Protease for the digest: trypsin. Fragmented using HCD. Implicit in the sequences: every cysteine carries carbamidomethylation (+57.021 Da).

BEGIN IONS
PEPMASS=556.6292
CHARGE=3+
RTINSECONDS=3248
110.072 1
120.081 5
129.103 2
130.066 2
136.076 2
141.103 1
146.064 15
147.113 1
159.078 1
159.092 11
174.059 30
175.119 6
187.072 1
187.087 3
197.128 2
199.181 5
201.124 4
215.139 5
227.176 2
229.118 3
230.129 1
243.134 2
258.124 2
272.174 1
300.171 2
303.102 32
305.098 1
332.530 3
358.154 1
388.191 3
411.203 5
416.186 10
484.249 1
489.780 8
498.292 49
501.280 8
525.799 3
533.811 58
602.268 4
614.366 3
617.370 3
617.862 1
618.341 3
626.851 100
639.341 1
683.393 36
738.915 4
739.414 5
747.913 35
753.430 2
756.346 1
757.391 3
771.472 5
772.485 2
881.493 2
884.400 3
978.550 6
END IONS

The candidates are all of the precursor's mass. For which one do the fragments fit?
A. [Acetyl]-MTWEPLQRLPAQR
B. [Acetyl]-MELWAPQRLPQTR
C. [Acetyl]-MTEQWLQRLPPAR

(B)
Matched b and y ions by option: 3 for A, 12 for B and 3 for C.

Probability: 0.99
Fragment matches: 626.851: y10++ | 533.811: y9++ | 498.292: y8++ | 683.393: y11++ | 747.913: y12++ | 303.102: b2 | 174.059: b1 | 146.064: a1 | 159.092: immonium W | 416.186: b3 | 489.780: y8-NH3++ | 501.280: y4 | 175.119: y1 | 978.550: y8-NH3 | 215.139: internal-EL-CO | 739.414: y12-H2O++ isotope | 738.915: y12-H2O++ | 602.268: b4 | 618.341: y10-NH3++ | 614.366: y5 | 388.191: a3 | 300.171: internal-LW | 881.493: y7-NH3 | 243.134: internal-EL | 258.124: internal-WA | 272.174: internal-LW-CO | 484.249: y4-NH3 | 230.129: internal-WA-CO